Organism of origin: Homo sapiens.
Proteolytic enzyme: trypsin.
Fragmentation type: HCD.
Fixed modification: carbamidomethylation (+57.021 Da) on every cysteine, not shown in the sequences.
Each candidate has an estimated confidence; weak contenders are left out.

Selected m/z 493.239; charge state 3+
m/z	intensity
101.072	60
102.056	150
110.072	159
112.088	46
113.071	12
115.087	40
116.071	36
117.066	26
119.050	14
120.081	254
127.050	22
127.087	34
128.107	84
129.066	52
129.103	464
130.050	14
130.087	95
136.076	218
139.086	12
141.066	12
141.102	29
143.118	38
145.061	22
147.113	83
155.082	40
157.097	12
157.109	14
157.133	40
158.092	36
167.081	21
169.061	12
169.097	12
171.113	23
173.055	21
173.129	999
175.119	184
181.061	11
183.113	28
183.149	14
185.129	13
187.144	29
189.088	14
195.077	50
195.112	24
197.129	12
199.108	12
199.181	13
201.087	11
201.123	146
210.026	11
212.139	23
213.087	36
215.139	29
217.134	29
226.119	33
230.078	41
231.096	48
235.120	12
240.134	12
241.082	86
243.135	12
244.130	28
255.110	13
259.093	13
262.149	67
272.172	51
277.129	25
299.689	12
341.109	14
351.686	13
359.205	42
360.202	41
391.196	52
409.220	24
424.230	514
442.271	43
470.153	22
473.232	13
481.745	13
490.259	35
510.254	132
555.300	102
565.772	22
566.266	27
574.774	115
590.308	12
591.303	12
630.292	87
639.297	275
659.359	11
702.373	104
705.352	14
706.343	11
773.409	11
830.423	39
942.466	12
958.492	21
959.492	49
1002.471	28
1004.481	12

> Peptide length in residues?
14 residues in total.

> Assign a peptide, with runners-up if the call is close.
  SIEEGDGAFGRSPR (prob. 99%)

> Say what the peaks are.
175.119 y1; 272.172 y2; 359.205 y3; 360.202 y6++; 424.230 y8++; 481.745 y9++; 510.254 y10++; 574.774 y11++; 639.297 y12++; 201.123 b2; 157.109 y1-H2O; 158.092 y1-NH3; 555.300 y5-NH3; 702.373 y6-NH3; 351.686 y6-NH3++; 773.409 y7-NH3; 830.423 y8-NH3; 473.232 y9-NH3++; 1002.471 y10-NH3; 565.772 y11-H2O++; 566.266 y11-NH3++; 630.292 y12-H2O++; 183.113 b2-H2O; 173.129 a2; 101.072 int(GA-CO); 129.066 int(GA); 145.061 int(GD-CO); 173.055 int(GD); 215.139 int(IE-CO); 230.078 int(GDG); 231.096 int(EE-CO); 241.082 int(EE-H2O); 243.135 int(IE); 259.093 int(EE); 102.056 immonium E; 112.088 immonium R-NH3; 120.081 immonium F

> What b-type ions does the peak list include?
b2.

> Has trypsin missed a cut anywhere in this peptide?
1; cleavage was missed after R11.

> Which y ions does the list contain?
y1, y2, y3, y6, y8, y9, y10, y11 and y12.